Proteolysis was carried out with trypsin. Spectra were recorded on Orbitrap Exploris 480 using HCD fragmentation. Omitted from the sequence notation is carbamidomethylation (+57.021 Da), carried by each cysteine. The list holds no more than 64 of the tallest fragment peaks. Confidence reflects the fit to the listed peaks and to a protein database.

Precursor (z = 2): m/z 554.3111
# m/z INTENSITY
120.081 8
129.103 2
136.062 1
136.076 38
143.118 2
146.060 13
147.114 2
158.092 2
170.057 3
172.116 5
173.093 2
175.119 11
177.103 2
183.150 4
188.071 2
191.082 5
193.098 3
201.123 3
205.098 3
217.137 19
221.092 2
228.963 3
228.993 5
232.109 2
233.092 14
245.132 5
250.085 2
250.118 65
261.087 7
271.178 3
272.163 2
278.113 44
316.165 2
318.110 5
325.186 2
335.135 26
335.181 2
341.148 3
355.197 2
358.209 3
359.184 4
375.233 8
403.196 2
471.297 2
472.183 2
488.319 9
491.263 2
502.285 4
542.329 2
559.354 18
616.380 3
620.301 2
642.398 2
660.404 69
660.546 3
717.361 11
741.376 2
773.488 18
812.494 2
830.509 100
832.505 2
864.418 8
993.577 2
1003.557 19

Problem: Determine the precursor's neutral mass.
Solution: Applying (m/z − 1.00728) × 2 yields 1106.608 Da.

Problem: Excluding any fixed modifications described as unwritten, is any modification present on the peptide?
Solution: None to report.

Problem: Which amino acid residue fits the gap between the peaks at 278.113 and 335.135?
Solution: Peak-to-peak difference 57.022; matches glycine (G), residue mass 57.021.

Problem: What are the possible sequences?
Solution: NYGITALSLR, near certain, 99%

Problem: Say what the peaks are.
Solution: [(136.076, "imm(Y)"), (158.092, "y_1-NH3"), (173.093, "TA internal"), (175.119, "y_1"), (193.098, "YG-CO internal"), (201.123, "LS internal"), (221.092, "YG internal"), (250.118, "a_2"), (261.087, "b_2-NH3"), (271.178, "y_2-NH3"), (272.163, "GIT internal"), (278.113, "b_2"), (318.110, "b_3-NH3"), (335.135, "b_3"), (358.209, "y_3-NH3"), (375.233, "y_3"), (471.297, "y_4-NH3"), (488.319, "y_4"), (542.329, "y_5-NH3"), (559.354, "y_5"), (620.301, "b_6"), (642.398, "y_6-H2O"), (660.404, "y_6"), (773.488, "y_7"), (812.494, "y_8-H2O"), (830.509, "y_8"), (993.577, "y_9")]